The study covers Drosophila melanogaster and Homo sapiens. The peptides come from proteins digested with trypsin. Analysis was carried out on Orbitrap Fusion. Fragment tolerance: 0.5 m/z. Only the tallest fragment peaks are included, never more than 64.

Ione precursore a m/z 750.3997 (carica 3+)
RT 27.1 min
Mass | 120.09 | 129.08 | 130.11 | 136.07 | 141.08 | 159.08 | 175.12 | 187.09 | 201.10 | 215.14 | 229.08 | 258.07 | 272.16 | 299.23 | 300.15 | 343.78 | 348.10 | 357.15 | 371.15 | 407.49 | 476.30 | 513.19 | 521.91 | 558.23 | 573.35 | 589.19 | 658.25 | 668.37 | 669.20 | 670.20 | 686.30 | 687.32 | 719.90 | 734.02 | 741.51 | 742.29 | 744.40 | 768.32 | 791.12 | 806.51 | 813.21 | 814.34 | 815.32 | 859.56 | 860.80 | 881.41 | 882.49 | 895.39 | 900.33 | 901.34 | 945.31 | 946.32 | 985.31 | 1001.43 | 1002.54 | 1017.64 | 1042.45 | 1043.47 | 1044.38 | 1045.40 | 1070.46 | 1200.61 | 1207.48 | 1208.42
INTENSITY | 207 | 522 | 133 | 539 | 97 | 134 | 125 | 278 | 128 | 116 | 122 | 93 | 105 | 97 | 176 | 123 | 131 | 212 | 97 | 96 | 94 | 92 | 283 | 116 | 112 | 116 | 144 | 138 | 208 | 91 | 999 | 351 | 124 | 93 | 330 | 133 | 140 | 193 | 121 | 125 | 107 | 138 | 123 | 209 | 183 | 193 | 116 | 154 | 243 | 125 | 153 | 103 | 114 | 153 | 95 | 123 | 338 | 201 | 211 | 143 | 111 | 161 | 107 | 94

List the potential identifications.
1) MDTLAHVLYYPMKPLVTTR (prob. 99%)

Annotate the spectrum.
136.07 imm. Y | 175.12 y1 | 258.07 y2-H2O | 343.78 y6 2+ | 348.10 b3 | 476.30 y4 | 589.19 y5 | 668.37 y6-H2O or y17 3+ | 669.20 b6 | 670.20 b6 iso1 | 686.30 y6 | 687.32 y6 iso1 | 741.51 y12 2+ | 744.40 precursor-H2O 3+ | 768.32 b7 | 791.12 y13 2+ | 814.34 y7 | 859.56 y14 2+ | 881.41 b8 | 882.49 b8 iso1 | 895.39 y15 2+ | 945.31 y8 | 946.32 y8 iso1 | 1042.45 y9 | 1043.47 y9 iso1 | 1044.38 b9 | 1045.40 b9 iso1 | 1207.48 b10 | 1208.42 b10 iso1

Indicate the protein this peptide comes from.
DNA-directed RNA polymerase II subunit RPB2 (Polr2B, P08266, Drosophila melanogaster), residues 746 to 764.

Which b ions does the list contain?
b3, b6, b7, b8, b9 and b10.